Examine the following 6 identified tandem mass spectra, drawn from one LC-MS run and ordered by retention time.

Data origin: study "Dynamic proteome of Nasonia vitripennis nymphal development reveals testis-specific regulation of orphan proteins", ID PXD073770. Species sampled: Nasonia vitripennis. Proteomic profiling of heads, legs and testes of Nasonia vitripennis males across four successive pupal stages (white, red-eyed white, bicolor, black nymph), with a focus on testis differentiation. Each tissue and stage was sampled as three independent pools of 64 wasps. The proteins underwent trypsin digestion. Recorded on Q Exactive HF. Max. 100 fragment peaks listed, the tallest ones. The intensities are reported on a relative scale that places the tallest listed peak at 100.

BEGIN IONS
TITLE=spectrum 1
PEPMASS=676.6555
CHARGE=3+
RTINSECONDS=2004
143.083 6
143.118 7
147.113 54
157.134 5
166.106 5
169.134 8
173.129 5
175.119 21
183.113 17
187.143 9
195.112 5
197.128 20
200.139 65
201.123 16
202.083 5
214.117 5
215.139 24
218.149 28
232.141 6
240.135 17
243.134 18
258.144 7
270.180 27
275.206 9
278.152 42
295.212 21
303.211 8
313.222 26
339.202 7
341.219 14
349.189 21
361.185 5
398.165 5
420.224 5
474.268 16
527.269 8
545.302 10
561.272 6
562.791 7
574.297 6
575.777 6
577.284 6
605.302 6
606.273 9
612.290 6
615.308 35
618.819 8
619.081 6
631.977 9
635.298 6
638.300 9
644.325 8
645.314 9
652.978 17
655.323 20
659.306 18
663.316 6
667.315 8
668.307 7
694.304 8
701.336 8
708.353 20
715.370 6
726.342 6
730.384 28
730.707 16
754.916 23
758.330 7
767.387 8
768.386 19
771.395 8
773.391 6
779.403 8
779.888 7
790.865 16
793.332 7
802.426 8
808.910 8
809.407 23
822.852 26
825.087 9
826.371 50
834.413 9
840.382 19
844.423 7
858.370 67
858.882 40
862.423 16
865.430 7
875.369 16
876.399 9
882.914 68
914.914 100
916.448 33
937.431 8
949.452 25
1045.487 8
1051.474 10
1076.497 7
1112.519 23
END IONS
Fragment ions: y1 +K 147.113, y2 +M 278.152, y3 +A 349.189, y4 +A 420.224, y6 +M[Oxidation]A 638.300, y12++ 694.304, y13++ +Q 758.330, y14++ +E 822.852, y15++ +A 858.370, y16++ +L 914.914, y17+++ +K 652.978, b2 +AK 200.139, b3 +L 313.222, b15++ 840.382, y6-CH4SO 574.297, y15-CH4SO++ 826.371, y16-CH4SO++ 882.914, b2-NH3 183.113, b3-H2O 295.212, prec-CH4SO+++ 655.323, AAA internal 214.117
Sequence: AKLAEQAERYDDM[Oxidation]AAAMK
Probability correct: 0.99
Also possible: n/a

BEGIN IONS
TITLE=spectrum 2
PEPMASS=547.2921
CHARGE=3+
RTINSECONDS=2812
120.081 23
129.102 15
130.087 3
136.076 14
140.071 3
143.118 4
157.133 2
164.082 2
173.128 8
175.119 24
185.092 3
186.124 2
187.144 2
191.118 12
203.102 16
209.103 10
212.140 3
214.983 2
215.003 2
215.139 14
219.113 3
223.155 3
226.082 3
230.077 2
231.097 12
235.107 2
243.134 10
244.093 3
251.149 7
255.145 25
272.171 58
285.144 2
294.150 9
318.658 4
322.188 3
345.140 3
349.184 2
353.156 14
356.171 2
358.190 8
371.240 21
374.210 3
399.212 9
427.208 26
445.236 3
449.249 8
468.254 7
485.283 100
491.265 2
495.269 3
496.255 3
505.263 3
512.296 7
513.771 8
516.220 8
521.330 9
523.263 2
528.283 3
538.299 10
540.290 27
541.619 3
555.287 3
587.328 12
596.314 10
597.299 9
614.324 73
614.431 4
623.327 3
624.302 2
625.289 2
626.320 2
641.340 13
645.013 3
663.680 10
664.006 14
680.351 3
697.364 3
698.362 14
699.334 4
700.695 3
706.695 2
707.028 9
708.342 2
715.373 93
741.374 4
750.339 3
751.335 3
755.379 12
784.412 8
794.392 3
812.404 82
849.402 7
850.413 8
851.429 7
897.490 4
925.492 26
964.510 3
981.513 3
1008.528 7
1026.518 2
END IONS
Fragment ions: y1 +R 175.119, y2 +P 272.171, y3 +V 371.240, y3++ 186.124, y4 +N 485.283, y5 +E 614.324, y6 +T 715.373, y6++ 358.190, b2 +AF 219.113, b4 +AH 427.208, b5 +I 540.290, b6 +T 641.340, b7 +G 698.362, b8 +G 755.379, b9 +G 812.404, b10 +L 925.492, b11++ +T 513.771, y2-NH3 255.145, y4-NH3 468.254, y5-H2O 596.314, y5-NH3 597.299, y6-H2O 697.364, y6-H2O++ 349.184, y10-H2O 981.513, b6-H2O 623.327, b7-H2O 680.351, b9-H2O 794.392, b11-H2O 1008.528, a2 191.118, a4 399.212, a5 512.296, a9 784.412, a10 897.490, prec-NH3+++ 541.619, IT-CO internal 187.144, TE-CO internal 203.102, AH internal 209.103, IT internal 215.139, HI-CO internal 223.155, EN-H2O internal 226.082, TE internal 231.097, EN internal 244.093, HI internal 251.149, AHI internal 322.188, TEN internal 345.140, FAH internal 356.171, imm F 120.081
Sequence: AFAHITGGGLTENVPR
Probability correct: 0.99
Also possible: n/a

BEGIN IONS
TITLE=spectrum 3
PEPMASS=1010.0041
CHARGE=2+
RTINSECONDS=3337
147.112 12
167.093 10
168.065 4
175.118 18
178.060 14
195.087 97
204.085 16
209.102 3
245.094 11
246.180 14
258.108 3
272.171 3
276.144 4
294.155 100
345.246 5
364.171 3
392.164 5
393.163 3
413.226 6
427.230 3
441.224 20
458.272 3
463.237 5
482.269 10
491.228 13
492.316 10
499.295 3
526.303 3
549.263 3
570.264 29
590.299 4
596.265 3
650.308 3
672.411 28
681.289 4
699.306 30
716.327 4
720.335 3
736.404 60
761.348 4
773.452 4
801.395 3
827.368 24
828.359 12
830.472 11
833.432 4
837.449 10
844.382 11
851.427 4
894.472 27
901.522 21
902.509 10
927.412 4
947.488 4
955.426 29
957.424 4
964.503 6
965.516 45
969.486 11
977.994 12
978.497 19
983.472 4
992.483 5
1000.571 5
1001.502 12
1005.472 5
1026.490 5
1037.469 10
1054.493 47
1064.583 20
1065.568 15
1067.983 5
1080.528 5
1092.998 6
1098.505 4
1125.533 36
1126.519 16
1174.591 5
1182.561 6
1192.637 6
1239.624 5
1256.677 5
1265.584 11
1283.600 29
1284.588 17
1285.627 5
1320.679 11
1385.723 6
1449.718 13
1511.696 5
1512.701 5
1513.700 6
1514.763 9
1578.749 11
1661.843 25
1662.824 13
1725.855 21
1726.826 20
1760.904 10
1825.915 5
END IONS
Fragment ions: y1 +K 147.112, y2 +V 246.180, y3 +V 345.246, y4 +F 492.316, y6 +PM[Oxidation] 736.404, y7 +T 837.449, y8 +G 894.472, y9 +A 965.516, y10 +V 1064.583, y11 +Q 1192.637, y12 +Q 1320.679, y13 +E 1449.718, y15 +FE 1725.855, b2 +GH 195.087, b3 +V 294.155, b4 +F 441.224, b5 +E 570.264, b6 +E 699.306, b7 +Q 827.368, b8 +Q 955.426, b9 +V 1054.493, b10 +A 1125.533, b11 +G 1182.561, b12 +T 1283.600, y6-CH4SO 672.411, y7-CH4SO 773.452, y8-CH4SO 830.472, y9-H2O 947.488, y15-CH4SO 1661.843, b3-H2O 276.144, b6-H2O 681.289, b9-NH3 1037.469, b12-H2O 1265.584, a2 167.093, a4 413.226, prec-NH3++ 1001.502, PM[Oxidation] internal 245.094, EQ internal 258.108, PM[Oxidation]F internal 392.164, QQVA internal 427.230, PM[Oxidation]FV internal 491.228, PM[Oxidation]FVV internal 590.299
Sequence: GHVFEEQQVAGTPM[Oxidation]FVVK
Probability correct: 0.99
Also possible: n/a

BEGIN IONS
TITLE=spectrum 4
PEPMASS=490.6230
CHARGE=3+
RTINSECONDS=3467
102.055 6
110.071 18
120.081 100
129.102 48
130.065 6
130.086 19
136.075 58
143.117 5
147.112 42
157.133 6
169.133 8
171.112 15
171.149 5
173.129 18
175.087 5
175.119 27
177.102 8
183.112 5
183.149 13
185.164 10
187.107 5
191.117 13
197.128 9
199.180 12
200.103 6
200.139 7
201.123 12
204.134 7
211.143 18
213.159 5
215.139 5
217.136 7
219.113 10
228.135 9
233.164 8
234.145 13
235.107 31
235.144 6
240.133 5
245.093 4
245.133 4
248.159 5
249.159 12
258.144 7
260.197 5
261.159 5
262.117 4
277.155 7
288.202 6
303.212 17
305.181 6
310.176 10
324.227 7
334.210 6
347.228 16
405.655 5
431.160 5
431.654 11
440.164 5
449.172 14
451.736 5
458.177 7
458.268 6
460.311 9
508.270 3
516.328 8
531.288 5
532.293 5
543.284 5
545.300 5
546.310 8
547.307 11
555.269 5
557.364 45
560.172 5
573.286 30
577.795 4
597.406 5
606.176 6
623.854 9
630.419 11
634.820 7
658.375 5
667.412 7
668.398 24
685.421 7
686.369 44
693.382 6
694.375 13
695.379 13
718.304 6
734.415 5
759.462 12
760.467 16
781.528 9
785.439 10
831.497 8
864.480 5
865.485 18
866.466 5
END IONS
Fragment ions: y1 +K 147.112, y2 +S 234.145, y3 +I 347.228, y4 +I 460.311, y5 +P 557.364, y6 +Q 685.421, b2 +KE 258.144, b5 +LSD 573.286, b6 +I 686.369, b7 +V 785.439, y1-H2O 129.102, y1-NH3 130.086, y6-H2O 667.412, y6-NH3 668.398, y6-H2O++ 334.210, b2-H2O 240.133, a6 658.375, PII internal 324.227, imm E 102.055
Sequence: KELSDIVQPIISK
Probability correct: 0.99
Also possible: n/a

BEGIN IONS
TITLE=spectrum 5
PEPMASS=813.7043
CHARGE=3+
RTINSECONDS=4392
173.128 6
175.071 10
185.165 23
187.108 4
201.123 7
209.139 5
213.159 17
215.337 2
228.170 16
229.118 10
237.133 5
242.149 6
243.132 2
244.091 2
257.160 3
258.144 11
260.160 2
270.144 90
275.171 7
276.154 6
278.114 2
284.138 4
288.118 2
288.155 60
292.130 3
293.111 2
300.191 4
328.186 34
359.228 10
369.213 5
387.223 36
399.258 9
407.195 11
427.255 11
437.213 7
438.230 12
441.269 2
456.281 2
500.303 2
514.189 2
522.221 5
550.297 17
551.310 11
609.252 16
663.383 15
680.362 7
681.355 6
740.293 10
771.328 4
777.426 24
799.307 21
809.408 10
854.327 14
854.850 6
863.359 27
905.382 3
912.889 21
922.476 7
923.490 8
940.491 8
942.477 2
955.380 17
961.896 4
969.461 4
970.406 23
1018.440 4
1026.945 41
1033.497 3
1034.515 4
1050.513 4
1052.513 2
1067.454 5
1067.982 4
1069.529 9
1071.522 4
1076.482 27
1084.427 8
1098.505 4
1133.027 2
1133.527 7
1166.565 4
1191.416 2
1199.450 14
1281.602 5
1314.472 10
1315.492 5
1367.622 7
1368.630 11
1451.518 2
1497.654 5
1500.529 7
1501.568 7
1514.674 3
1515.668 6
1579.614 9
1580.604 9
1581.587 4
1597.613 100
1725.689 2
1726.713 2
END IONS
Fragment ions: y2 +EK 276.154, y3 +M 407.195, y4 +D 522.221, y5 +S 609.252, y6 +M 740.293, y7 +N 854.327, y8 +T 955.380, y9 +E 1084.427, y10 +D 1199.450, y11 +D 1314.472, y13 +PW 1597.613, y13++ 799.307, y14 +K 1725.689, y14++ 863.359, y15++ +V 912.889, y16++ +D 970.406, y17++ +I 1026.945, y18++ +V 1076.482, y19++ +I 1133.027, b2 +SS 175.071, b3 +I 288.155, b4 +V 387.223, b5 +I 500.303, y2-H2O 258.144, y13-H2O 1579.614, y13-NH3 1580.604, y14-NH3++ 854.850, y16-NH3++ 961.896, y17-NH3++ 1018.440, b3-H2O 270.144, b4-H2O 369.213, a3 260.160, a4 359.228, SI-CO internal 173.128, IV-CO internal 185.165, SI internal 201.123, IV internal 213.159, VK internal 228.170, ID internal 229.118, PW internal 284.138, SIV internal 300.191, VID internal 328.186, VIDV internal 427.255, IVID internal 441.269, IDVK internal 456.281, PWDD internal 514.189
Sequence: SSIVIDVKPWDDETNMSDMEK
Probability correct: 0.99
Also possible: n/a
Likely also present: HVAELLNYESDDQLEELYQK, 3+, precursor 812.72. Ions: b2 237.133, y2 275.171, b4 437.213, y3 438.230, b5 550.297, b6 663.383, y5 680.362, b7 777.426, b8 940.491, b9 1069.529, y11 1367.622, b13 1514.674

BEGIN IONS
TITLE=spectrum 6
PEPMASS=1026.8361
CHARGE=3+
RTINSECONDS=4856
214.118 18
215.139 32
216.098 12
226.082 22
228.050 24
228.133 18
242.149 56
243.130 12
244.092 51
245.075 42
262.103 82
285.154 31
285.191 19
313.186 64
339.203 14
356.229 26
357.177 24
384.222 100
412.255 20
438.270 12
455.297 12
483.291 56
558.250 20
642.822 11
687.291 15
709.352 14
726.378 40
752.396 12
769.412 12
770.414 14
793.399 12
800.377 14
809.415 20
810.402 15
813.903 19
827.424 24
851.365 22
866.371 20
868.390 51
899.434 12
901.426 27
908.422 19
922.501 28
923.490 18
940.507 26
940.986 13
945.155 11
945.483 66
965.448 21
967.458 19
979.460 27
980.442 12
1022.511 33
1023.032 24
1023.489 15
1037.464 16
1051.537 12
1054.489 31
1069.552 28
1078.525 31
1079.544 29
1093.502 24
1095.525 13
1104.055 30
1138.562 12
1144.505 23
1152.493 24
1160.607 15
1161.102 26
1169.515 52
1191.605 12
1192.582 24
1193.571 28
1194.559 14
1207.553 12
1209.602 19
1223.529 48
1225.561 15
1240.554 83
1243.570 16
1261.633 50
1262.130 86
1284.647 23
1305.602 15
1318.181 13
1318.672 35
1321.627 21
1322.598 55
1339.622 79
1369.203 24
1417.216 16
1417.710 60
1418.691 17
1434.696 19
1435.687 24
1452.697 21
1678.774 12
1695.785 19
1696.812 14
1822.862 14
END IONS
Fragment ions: y2 +NE 262.103, y7 868.390, y8 +V 967.458, y9 +S 1054.489, y10 +D 1169.515, y11 +A 1240.554, y12 +V 1339.622, y13 +I 1452.697, y15 +NE 1695.785, b3 +AVA 242.149, b4 +A 313.186, b5 +A 384.222, b6 +V 483.291, b8 +NE 726.378, b9 +T 827.424, b10 +I 940.507, b11 +E 1069.552, b14 +SAG 1284.647, y2-H2O 244.092, y2-NH3 245.075, y3-H2O 357.177, y7-NH3 851.365, y9-NH3 1037.464, y10-NH3 1152.493, y11-NH3 1223.529, y12-NH3 1322.598, y13-H2O 1434.696, y13-NH3 1435.687, y15-NH3 1678.774, b8-NH3 709.352, b9-H2O 809.415, b9-NH3 810.402, b10-H2O 922.501, b10-NH3 923.490, b11-H2O 1051.537, b12-H2O 1138.562, b13-H2O 1209.602, a4 285.191, a5 356.229, a6 455.297, VN internal 214.118, TI internal 215.139, SAG internal 216.098, NL internal 228.133, AVN internal 285.154
Sequence: AVAAAVNETIESAGVNEIVADSVHQNNLNE
Probability correct: 0.99
Also possible: n/a